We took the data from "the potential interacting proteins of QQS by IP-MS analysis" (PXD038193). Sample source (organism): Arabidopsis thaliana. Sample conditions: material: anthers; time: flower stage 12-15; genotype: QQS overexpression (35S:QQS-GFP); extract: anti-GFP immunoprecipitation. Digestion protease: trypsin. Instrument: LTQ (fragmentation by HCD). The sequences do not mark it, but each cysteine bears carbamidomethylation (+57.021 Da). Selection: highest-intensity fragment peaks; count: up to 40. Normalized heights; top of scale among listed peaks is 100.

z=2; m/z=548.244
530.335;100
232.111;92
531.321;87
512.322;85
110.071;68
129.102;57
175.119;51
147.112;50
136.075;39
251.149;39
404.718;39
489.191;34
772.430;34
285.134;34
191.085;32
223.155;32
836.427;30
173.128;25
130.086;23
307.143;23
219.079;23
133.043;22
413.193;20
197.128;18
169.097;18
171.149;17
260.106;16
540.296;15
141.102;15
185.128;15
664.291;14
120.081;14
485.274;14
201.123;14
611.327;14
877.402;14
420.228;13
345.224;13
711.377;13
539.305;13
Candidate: M(ox)ANVEDLCK - very likely, 90%
Bonds covered: 5 of 8
Source protein: Probable nucleolar protein 5-2 (NOP5-2, Q9MAB3)
Neutral mass: 1094.473 Da
Order taken from the database: M1-A2, N3-V4, E5-D6
Explained peaks: 129.10 = y1-H2O; 130.09 = y1-NH3; 133.04 = imm(C(cam)); 147.11 = y1; 191.09 = a2; 219.08 = b2; 307.14 = y2; 420.23 = y3; 664.29 = y5; 877.40 = y7